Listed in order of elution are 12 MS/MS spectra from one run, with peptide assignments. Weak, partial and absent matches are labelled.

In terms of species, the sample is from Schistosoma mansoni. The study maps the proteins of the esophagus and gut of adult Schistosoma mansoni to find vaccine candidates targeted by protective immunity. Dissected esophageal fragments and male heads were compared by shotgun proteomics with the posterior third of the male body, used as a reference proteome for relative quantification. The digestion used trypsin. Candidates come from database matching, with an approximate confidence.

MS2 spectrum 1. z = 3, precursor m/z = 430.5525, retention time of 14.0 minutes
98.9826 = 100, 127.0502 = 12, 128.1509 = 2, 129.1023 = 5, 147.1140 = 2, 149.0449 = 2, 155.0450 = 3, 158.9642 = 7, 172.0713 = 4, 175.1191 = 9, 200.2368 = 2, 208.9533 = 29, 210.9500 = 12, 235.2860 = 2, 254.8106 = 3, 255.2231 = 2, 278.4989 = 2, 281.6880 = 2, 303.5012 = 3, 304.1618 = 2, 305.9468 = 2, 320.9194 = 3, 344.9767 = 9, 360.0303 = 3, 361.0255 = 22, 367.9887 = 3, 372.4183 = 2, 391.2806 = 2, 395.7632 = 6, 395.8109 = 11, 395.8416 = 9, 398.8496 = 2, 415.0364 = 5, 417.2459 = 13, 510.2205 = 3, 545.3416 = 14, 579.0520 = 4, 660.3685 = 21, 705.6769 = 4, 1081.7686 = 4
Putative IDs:
  GNTDNKDKLER [0.99]
Modifications: none
Share of listed intensity explained: 19%
Interpreted peaks: 660.37 [y5], 545.34 [y4], 417.25 [y3], 175.12 [y1], 172.07 [b2], 155.05 [b2-NH3], 304.16 [y2]

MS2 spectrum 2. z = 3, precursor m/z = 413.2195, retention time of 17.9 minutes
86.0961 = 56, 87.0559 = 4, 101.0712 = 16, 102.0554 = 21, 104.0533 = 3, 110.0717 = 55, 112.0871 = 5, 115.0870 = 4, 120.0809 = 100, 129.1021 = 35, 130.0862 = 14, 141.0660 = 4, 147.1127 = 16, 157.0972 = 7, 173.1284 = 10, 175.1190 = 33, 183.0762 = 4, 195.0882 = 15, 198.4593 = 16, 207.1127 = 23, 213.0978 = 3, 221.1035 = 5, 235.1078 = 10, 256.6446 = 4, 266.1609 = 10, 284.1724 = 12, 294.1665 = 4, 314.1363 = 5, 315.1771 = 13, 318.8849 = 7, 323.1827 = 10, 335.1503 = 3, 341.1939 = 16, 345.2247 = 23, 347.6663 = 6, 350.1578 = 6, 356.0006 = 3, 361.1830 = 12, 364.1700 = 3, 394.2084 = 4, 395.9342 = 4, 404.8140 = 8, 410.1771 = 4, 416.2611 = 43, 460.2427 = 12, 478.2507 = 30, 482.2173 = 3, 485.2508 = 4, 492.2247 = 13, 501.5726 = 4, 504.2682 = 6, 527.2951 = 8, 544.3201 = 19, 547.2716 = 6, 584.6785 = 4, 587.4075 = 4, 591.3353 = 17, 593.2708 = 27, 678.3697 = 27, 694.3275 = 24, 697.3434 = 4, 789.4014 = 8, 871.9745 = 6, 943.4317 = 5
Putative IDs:
  HRSPSEQAGLR [0.99]
Modifications: none
Share of listed intensity explained: 45%
Protein: PDZ domain-containing protein (A0A3Q0KKX8)
Interpreted peaks: 86.10 [imm. L/I], 110.07 [imm. H], 416.26 [y4], 175.12 [y1], 478.25 [b4], 694.33 [b6], 345.22 [y3], 102.06 [imm. E], 544.32 [y5], 101.07 [imm. Q], 341.19 [internal-RSP], 460.24 [b4-H2O], 323.18 [internal-RSP-H2O], 527.30 [y5-NH3], 547.27 [b5-H2O], 347.67 [b6^2], 112.09 [imm. R-NH3], 314.14 [internal-PSE], 294.17 [b2], 364.17 [b3-NH3]

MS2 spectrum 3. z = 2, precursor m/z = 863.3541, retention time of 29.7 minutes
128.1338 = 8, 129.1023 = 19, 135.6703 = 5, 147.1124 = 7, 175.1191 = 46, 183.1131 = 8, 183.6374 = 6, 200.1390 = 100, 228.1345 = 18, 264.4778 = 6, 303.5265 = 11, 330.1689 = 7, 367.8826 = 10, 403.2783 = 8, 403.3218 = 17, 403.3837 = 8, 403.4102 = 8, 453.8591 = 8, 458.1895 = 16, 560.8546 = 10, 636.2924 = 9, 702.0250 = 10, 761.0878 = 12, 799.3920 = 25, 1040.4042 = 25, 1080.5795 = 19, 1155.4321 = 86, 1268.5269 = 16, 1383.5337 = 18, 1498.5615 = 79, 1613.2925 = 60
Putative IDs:
  NIDDIDC(+57.02)NNSTSSDR [0.90]
Modifications: carbamidomethylation on C7
Share of listed intensity explained: 59%
Interpreted peaks: 200.14 [a2], 1155.43 [y10], 1498.56 [y13], 175.12 [y1], 1040.40 [y9], 228.13 [b2], 1383.53 [y12], 458.19 [b4], 1268.53 [y11]

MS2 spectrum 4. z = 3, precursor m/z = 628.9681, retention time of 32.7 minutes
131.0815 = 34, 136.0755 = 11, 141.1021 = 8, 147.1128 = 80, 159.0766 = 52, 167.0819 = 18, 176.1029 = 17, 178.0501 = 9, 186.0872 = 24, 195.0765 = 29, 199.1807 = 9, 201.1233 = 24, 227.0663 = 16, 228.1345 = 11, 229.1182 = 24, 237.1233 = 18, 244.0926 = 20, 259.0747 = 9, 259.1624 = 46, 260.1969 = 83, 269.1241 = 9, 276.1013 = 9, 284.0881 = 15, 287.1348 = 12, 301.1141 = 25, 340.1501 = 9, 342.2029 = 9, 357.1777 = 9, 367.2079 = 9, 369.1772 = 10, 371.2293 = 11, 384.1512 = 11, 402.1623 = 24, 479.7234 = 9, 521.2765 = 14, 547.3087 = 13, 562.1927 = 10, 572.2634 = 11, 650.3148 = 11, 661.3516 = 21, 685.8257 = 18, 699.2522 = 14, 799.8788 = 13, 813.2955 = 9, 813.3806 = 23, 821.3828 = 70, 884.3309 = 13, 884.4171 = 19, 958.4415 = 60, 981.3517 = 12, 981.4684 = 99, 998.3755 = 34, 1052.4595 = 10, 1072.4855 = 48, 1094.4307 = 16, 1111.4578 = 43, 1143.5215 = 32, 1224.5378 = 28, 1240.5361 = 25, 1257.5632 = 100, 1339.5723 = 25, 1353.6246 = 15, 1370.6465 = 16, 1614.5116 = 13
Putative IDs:
  TGQDLLNANHC(+57.02)NSAEIK [0.99]
Modifications: carbamidomethylation on C11
Share of listed intensity explained: 61%
Protein: Spectrin alpha chain (A0A5K4F8H0)
Interpreted peaks: 1257.56 [y11], 260.20 [y2], 147.11 [y1], 821.38 [y7], 958.44 [y8], 159.08 [b2], 1072.49 [y9], 131.08 [a2], 1143.52 [y10], 1224.54 [b11], 1240.54 [y11-NH3], 301.11 [internal-GQD], 201.12 [internal-DL-CO], 186.09 [internal-GQ], 402.16 [b4], 229.12 [internal-DL], 661.35 [y6], 244.09 [internal-QD], 685.83 [y12^2], 1370.65 [y12], 1353.62 [y12-NH3], 799.88 [y14^2], 547.31 [y5], 287.13 [b3], 371.23 [y3-H2O], 384.15 [b4-H2O], 572.26 [y10^2], 228.13 [internal-LN], 342.20 [internal-DLL], 269.12 [b3-H2O], 479.72 [y8^2], 357.18 [internal-QDL]

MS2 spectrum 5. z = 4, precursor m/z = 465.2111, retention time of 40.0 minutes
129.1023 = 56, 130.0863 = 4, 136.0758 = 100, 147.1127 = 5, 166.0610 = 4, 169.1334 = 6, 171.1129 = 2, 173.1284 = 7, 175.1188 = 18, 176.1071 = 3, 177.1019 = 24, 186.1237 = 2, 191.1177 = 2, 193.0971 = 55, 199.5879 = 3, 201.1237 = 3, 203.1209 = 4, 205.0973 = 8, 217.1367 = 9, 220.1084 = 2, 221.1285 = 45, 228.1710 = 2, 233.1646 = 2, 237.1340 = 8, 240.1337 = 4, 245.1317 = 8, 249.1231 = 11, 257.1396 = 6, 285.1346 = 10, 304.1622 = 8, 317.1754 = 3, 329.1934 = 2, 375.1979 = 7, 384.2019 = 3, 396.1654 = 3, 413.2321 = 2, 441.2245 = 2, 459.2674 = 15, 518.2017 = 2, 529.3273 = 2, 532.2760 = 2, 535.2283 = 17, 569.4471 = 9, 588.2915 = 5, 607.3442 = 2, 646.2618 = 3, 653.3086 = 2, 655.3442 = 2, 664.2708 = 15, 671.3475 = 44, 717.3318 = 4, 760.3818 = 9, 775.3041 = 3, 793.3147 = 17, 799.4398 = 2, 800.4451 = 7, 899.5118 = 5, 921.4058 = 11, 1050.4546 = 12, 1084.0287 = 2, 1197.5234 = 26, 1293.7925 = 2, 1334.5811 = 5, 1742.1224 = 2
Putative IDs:
  GYGFVHFEKEEC(+57.02)AER [0.99]
Modifications: carbamidomethylation on C12
Share of listed intensity explained: 54%
Protein: Polyadenylate-binding protein (G4VQ61)
Interpreted peaks: 136.08 [imm. Y], 193.10 [a2], 1197.52 [y9], 177.10 [internal-GF-CO], 175.12 [y1], 535.23 [y4], 793.31 [y6], 664.27 [y5], 1050.45 [y8], 921.41 [y7], 285.13 [internal-HF], 205.10 [internal-GF], 237.13 [internal-VH], 304.16 [y2], 375.20 [y3], 257.14 [internal-HF-CO], 1334.58 [y10], 717.33 [y11^2], 775.30 [y6-H2O], 384.20 [internal-FVH], 646.26 [y5-H2O], 518.20 [y4-NH3], 441.22 [internal-GFVH]

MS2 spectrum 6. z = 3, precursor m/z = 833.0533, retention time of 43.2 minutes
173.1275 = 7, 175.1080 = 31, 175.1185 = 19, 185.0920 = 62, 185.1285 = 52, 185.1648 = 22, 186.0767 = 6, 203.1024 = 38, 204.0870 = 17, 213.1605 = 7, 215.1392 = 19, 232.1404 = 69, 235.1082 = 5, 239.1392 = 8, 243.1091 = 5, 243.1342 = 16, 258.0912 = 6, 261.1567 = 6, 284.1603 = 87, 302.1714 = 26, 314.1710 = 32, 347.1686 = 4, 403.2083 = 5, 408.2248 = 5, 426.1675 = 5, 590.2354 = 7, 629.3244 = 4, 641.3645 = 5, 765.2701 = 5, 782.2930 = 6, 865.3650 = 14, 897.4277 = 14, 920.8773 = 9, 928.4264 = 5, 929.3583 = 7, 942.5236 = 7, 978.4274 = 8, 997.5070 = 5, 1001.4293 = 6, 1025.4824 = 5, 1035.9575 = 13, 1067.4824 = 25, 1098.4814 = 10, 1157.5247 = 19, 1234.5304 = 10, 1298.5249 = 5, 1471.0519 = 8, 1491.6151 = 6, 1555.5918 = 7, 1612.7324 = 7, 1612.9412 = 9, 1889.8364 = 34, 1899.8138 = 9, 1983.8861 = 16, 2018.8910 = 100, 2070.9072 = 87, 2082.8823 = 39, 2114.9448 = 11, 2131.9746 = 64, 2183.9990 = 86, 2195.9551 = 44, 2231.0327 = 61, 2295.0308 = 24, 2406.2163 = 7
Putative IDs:
  TTVIEIERPC(+57.02)PSGQFQC(+57.02)M(+15.99)DGR [0.90]
Modifications: carbamidomethylation on C10, carbamidomethylation on C17 and oxidation on M18
Share of listed intensity explained: 60%
Interpreted peaks: 2018.89 [y17-CH4SO], 284.16 [b3-H2O], 232.14 [y2], 2131.97 [y18-CH4SO], 185.09 [b2-H2O], 2231.03 [y19-CH4SO], 2195.96 [y18], 2082.88 [y17], 203.10 [b2], 1889.84 [y16-CH4SO], 175.11 [a2], 302.17 [b3], 1067.48 [b18-NH3^2], 2295.03 [y19], 175.12 [y1], 865.37 [y7-CH4SO], 1098.48 [y18^2], 1234.53 [y11-CH4SO], 920.88 [y15^2], 590.24 [y5-CH4SO], 1555.59 [y13], 929.36 [y7], 942.52 [b8], 1491.62 [y13-CH4SO], 782.29 [y6], 1298.52 [y11], 765.27 [y6-NH3], 347.17 [y3]
Probable co-eluting peptide: ALEISEQESAQREESYEETIR (3+, m/z 833.06): 185.13 [b2], 314.17 [b3], 897.43 [y7], 1983.89 [y16], 2070.91 [y17], 2184.00 [y18]

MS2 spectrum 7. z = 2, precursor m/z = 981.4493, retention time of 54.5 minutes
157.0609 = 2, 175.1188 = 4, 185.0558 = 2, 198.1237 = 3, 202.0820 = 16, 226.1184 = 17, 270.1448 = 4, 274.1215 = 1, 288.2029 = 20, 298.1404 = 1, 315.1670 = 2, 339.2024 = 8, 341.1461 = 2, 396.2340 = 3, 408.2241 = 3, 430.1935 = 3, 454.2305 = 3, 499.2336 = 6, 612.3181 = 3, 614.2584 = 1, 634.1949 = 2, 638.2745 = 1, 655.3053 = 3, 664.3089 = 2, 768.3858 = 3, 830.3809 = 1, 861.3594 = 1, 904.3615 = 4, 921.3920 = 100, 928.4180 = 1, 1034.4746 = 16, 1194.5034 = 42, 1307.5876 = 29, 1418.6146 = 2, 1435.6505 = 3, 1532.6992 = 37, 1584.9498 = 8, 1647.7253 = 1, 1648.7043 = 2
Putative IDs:
  SNIDPQLC(+57.02)IPC(+57.02)TC(+57.02)DIR [0.99]
Modifications: carbamidomethylation on C8, carbamidomethylation on C11 and carbamidomethylation on C13
Share of listed intensity explained: 93%
Protein: Laminin subunit alpha-1 (A0A5K4FDV5)
Interpreted peaks: 921.39 [y7], 1194.50 [y9], 1532.70 [y12], 1307.59 [y10], 288.20 [y2], 226.12 [internal-PQ], 1034.47 [y8], 202.08 [b2], 339.20 [internal-PQL], 499.23 [internal-PQLC(+57.02)], 904.36 [y7-NH3], 175.12 [y1], 454.23 [internal-IDPQ], 430.19 [b4], 1435.65 [y11], 768.39 [b7], 612.32 [internal-PQLC(+57.02)I], 198.12 [internal-PQ-CO], 655.31 [b6], 664.31 [y5], 315.17 [b3], 185.06 [b2-NH3], 341.15 [internal-DPQ], 634.19 [internal-PC(+57.02)TC(+57.02)D], 1418.61 [y11-NH3], 928.42 [b8], 1647.73 [y13], 298.14 [b3-NH3], 274.12 [internal-LC(+57.02)], 638.27 [b6-NH3]

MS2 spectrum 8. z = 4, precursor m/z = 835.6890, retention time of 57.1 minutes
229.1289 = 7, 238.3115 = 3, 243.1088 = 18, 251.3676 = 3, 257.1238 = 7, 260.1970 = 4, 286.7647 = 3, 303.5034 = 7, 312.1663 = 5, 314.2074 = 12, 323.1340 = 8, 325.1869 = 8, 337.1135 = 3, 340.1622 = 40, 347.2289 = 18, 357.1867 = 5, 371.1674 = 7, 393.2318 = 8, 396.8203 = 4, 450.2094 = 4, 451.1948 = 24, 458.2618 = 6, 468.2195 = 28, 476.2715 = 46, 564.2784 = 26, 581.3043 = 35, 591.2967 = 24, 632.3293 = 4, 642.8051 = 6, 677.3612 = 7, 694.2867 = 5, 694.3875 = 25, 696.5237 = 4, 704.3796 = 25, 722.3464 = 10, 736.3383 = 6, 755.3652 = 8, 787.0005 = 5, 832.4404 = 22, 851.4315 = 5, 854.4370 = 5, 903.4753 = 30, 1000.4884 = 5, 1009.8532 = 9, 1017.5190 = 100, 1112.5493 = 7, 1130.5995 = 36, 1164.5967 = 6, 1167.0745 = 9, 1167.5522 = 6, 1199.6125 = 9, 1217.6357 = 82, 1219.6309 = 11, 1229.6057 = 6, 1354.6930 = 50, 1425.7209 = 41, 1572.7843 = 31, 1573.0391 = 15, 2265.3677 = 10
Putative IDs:
  SILPNQQLINQDQHATIAHSINAQIDESIK [0.90]
Modifications: none
Share of listed intensity explained: 72%
Protein: Ig-like domain-containing protein (A0A5K4FAN4)
Interpreted peaks: 1017.52 [y9], 1217.64 [y11], 1354.69 [y12], 476.27 [y4], 1425.72 [y13], 340.16 [internal-PNQ], 1130.60 [y10], 581.30 [internal-PNQQL], 903.48 [y8], 468.22 [internal-PNQQ], 694.39 [internal-PNQQLI], 704.38 [y6], 591.30 [y5], 832.44 [y7], 243.11 [internal-NQ], 347.23 [y3], 314.21 [b3], 1167.07 [y21^2], 1199.61 [y11-H2O], 325.19 [internal-LPN], 229.13 [internal-QQ-CO], 371.17 [internal-NQQ], 257.12 [internal-QQ], 458.26 [y4-H2O], 1000.49 [y9-NH3], 260.20 [y2]

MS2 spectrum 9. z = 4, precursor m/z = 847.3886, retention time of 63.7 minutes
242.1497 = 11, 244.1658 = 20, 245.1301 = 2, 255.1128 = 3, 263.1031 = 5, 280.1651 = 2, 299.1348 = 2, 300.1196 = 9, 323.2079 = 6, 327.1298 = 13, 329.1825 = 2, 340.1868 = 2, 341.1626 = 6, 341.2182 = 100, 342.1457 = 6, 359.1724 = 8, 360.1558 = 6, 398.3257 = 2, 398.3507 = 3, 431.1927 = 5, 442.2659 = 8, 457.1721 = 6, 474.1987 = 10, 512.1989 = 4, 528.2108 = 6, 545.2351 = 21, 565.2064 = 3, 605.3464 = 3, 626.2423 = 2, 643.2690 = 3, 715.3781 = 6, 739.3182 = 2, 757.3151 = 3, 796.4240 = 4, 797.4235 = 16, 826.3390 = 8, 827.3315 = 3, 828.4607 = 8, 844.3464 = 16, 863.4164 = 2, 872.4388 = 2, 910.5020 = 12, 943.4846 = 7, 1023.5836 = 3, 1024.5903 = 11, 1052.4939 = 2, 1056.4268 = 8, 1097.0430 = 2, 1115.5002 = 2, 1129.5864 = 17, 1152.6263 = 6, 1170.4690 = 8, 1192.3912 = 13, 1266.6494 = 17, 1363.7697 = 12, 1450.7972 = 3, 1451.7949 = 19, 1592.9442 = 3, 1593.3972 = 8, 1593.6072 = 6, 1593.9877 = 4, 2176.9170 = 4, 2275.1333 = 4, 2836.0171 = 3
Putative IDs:
  NPFDAPDSPDNLNMDSFDKHSVDLSWTPPK [0.99]
Modifications: none
Share of listed intensity explained: 67%
Interpreted peaks: 341.22 [y3], 545.24 [b5], 244.17 [y2], 1129.59 [y10], 1266.65 [y11], 844.35 [b8], 327.13 [internal-PDN], 474.20 [b4], 300.12 [internal-PDS], 442.27 [y4], 359.17 [b3], 1056.43 [b10], 1170.47 [b11], 826.34 [b8-H2O], 828.46 [y7], 943.48 [y8], 360.16 [internal-PFD], 323.21 [y3-H2O], 341.16 [b3-H2O], 715.38 [y6], 342.15 [b3-NH3], 457.17 [b4-NH3], 528.21 [b5-NH3], 263.10 [internal-FD], 431.19 [internal-PFDA], 512.20 [internal-PDSPD], 757.32 [b7], 643.27 [internal-PFDAPD], 626.24 [internal-PDSPDN], 1052.49 [y18^2], 872.44 [y15^2], 245.13 [internal-PF]

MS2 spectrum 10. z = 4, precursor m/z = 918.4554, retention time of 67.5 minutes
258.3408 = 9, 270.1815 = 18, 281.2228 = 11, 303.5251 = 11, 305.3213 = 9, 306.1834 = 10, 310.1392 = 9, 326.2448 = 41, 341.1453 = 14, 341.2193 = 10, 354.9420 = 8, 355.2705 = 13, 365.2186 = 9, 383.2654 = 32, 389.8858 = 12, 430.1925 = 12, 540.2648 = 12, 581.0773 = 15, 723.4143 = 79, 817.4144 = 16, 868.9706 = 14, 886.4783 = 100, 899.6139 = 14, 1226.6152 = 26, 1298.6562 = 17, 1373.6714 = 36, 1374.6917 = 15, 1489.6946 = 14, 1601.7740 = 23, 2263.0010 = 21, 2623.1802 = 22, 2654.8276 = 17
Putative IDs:
  VLIIGPPDTLYEGGC(+57.02)FHAELDFPQDYPERPPK [0.60]
  another sequence or form [0.40]
Interpreted peaks: 886.48 [y7], 723.41 [y6], 326.24 [b3], 1373.67 [y11], 1226.62 [y10], 1601.77 [y13], 341.15 [internal-PQD], 341.22 [y3], 310.14 [internal-PPD], 365.22 [internal-IGPP]

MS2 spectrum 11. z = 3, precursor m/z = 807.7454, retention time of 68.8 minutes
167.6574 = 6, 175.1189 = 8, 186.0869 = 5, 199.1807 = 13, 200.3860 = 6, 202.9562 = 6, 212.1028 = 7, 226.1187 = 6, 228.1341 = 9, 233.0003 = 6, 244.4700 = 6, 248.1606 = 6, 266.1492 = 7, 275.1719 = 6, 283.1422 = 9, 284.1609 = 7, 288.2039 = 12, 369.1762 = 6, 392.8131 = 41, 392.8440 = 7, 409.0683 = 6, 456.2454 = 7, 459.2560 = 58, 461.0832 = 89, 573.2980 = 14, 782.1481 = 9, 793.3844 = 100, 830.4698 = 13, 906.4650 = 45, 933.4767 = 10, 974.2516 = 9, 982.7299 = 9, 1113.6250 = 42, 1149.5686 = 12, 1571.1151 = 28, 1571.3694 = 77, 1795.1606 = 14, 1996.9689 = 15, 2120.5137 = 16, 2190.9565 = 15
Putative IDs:
  LSTATIAVQGSGWGWLGYNPNTK [0.90]
Modifications: none
Share of listed intensity explained: 32%
Protein: Superoxide dismutase (G4VSQ5)
Interpreted peaks: 793.38 [y7], 459.26 [y4], 906.47 [y8], 573.30 [y5], 1149.57 [y10], 284.16 [b3-H2O], 456.25 [b5-H2O], 248.16 [y2]

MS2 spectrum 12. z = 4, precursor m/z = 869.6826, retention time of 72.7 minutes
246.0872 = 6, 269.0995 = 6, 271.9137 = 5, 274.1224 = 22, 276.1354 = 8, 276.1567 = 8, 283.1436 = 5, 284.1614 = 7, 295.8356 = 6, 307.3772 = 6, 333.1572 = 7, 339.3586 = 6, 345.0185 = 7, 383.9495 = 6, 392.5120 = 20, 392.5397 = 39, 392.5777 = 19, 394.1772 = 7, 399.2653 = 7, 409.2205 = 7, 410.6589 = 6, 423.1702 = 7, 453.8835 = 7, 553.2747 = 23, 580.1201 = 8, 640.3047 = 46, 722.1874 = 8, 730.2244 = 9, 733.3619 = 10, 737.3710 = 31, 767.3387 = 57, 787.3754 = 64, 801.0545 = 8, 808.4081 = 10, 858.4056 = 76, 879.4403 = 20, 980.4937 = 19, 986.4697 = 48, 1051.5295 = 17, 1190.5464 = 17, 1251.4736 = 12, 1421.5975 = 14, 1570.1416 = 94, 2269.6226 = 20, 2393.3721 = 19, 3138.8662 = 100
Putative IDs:
  (-17.03)-QSDKDLHQIEEDIKIPSVVQGFQAFSGTGYR [0.90]
Modifications: cyclisation to pyroglutamate on the N-terminus
Share of listed intensity explained: 36%
Protein: Putative ubiquitin fusion degradaton protein (A0A3Q0KUV5)
Interpreted peaks: 858.41 [y8], 787.38 [y7], 986.47 [y9], 640.30 [y6], 553.27 [y5], 879.44 [b15-H2O^2], 980.49 [b17^2], 1190.55 [y11], 1421.60 [b12], 284.16 [internal-PSV], 333.16 [internal-QGF]